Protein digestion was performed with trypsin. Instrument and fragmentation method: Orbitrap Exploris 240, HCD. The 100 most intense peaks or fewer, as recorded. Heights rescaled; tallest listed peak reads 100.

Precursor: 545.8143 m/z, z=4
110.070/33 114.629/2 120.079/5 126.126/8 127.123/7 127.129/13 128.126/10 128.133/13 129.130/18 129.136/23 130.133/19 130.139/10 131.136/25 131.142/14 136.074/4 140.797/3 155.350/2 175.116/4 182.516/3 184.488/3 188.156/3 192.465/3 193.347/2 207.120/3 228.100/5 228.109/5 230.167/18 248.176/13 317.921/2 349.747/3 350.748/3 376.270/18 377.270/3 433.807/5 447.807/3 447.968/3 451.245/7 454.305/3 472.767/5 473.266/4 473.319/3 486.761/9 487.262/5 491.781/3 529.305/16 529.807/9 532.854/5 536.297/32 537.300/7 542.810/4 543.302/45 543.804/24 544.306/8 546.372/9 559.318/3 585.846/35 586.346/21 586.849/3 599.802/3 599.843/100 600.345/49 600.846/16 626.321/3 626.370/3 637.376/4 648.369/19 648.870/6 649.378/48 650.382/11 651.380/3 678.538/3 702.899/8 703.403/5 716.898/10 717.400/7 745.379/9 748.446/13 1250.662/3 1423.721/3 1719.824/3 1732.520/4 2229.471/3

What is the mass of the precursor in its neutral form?
It is 2179.228 Da, since (m/z − 1.00728) × 4 gives that value.

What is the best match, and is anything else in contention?
[TMT6plex]-ESLADRALLPHVLC[Carbamidomethyl]K[TMT6plex]
Reliability: confident

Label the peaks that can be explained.
599.843: b9²⁺; 600.345: b9²⁺ iso1; 649.378: y3; 543.302: b8²⁺; 110.070: Imm-H; 536.297: y2; 131.136: reporter ion; 543.804: b8²⁺ iso1; 129.136: reporter ion; 130.133: reporter ion; 648.369: b10²⁺; 129.130: reporter ion; 376.270: y1; 230.167: whole tag; 600.846: b9²⁺ iso2; 131.142: reporter ion; 748.446: y4; 127.129: reporter ion; 128.133: reporter ion; 650.382: y3 iso1; 130.139: reporter ion; 128.126: reporter ion; 716.898: b11²⁺; 486.761: b7²⁺; 745.379: b5; 126.126: reporter ion; 544.306: b8²⁺ iso2; 127.123: reporter ion; 717.400: b11²⁺ iso1; 537.300: y2 iso1; 451.245: b6²⁺; 648.870: b10²⁺ iso1; 487.262: b7²⁺ iso1; 454.305: internal RALL; 651.380: y3 iso2; 559.318: b3; 491.781: y6²⁺; 377.270: y1 iso1

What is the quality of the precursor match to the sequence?
Taking 545.8211 as the calculated m/z, the error equals -12.5 ppm.

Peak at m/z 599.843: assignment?
At m/z 599.843 the ion is b9²⁺, which denotes the first 9 residues (ESLADRALL), charge 2+.